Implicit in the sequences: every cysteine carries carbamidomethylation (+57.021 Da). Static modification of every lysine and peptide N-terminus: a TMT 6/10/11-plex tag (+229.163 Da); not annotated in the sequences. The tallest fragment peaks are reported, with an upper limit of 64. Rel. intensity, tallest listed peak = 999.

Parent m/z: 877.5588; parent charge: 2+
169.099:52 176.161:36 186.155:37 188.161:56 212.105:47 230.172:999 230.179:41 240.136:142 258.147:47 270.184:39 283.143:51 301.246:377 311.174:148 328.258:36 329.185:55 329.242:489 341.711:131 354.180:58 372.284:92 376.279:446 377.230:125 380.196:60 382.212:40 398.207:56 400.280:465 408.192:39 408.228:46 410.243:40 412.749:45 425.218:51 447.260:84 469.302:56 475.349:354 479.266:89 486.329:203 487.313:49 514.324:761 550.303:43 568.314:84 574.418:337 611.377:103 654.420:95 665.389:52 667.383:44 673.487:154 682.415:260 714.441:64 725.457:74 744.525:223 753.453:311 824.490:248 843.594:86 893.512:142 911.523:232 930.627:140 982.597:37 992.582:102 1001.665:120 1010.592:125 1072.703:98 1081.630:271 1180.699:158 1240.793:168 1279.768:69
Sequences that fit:
1. VANPAAASVAVVVK - 99%
Calculated monoisotopic mass: 1753.0867 Da
Intensity explained: 87%
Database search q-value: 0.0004
From protein: Putative cell wall binding repeat 2-containing protein (Dhaf_4483, B8FWI6)
Location: 1006-1019
Organism: Desulfitobacterium hafniense
Ions assigned:
- internal PA, 169.099
- internal NP, 212.105
- tag ion, 230.172
- internal PAA, 240.136
- internal ASV, 258.147
- internal VAV, 270.184
- internal ANP, 283.143
- a1, 301.246
- internal PAAA, 311.174
- internal AASV, 329.185
- b1, 329.242
- internal ANPA, 354.180
- a2, 372.284
- y1, 376.279
- internal PAAAS, 398.207
- b2, 400.280
- y2, 475.349
- a3, 486.329
- b3, 514.324
- y3, 574.418
- b4, 611.377
- a5, 654.420
- b5-NH3, 665.389
- y4, 673.487
- b5, 682.415
- a6, 725.457
- y5, 744.525
- b6, 753.453
- b7, 824.490
- y6, 843.594
- b8-H2O, 893.512
- b8, 911.523
- y7, 930.627
- a9, 982.597
- b9-H2O, 992.582
- y8, 1001.665
- b9, 1010.592
- y9, 1072.703
- b10, 1081.630
- b11, 1180.699
- y11, 1240.793
- b12, 1279.768

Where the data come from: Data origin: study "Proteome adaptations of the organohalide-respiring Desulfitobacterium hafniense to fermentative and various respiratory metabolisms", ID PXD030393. The specimen is from Desulfitobacterium hafniense DCB-2. Sample details: strain: DCB-2; material: cells; extract: OFF-Gel peptide fraction; fraction: 12. The sample was digested using trypsin. Precursors were fragmented using HCD; instrument: Orbitrap Fusion Lumos.